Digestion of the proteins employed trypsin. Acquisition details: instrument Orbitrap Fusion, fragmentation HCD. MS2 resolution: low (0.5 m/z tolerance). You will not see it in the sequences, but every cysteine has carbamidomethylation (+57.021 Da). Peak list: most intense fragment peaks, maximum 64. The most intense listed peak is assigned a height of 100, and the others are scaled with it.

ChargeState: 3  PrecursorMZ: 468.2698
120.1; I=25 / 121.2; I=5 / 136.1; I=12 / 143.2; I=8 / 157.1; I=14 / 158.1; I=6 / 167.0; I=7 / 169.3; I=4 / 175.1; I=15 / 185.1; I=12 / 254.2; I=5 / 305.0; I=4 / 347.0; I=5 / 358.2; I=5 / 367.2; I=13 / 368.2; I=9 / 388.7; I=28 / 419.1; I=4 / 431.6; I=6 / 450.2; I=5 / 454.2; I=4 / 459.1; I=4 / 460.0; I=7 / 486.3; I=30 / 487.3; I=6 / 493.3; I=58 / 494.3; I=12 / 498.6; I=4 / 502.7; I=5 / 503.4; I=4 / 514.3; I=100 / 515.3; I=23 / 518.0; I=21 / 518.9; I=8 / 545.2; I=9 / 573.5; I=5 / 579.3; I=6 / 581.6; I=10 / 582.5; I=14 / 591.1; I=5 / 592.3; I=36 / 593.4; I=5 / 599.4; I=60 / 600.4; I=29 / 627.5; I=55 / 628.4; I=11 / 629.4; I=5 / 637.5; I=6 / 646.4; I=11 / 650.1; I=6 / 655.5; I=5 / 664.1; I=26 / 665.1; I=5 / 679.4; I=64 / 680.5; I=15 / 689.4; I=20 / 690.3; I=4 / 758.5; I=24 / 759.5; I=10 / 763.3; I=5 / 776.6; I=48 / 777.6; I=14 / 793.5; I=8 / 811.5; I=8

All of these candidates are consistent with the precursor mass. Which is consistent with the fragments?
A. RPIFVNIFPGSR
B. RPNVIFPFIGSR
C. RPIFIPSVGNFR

Candidate C, RPIFIPSVGNFR. Per candidate, the matched b and y ions number 6 for A, 6 for B and 12 for C.

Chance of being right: 0.99
Explained peaks: 175.1 is y1+ +R, 493.3 is y4+ +GNF, 592.3 is y5+ +V, 679.4 is y6+ +S, 776.6 is y7+ +P, 388.7 is y7++, 254.2 is b2+ +RP, 367.2 is b3+ +I, 514.3 is b4+ +F, 627.5 is b5+ +I, 811.5 is b7+ +PS, 157.1 is y1-H2O+, 793.5 is b7-H2O+, 120.1 is F immonium, 494.3 is y4+ isotope, 515.3 is b4+ isotope, 593.4 is y5+ isotope, 628.4 is b5+ isotope, 680.5 is y6+ isotope, 777.6 is y7+ isotope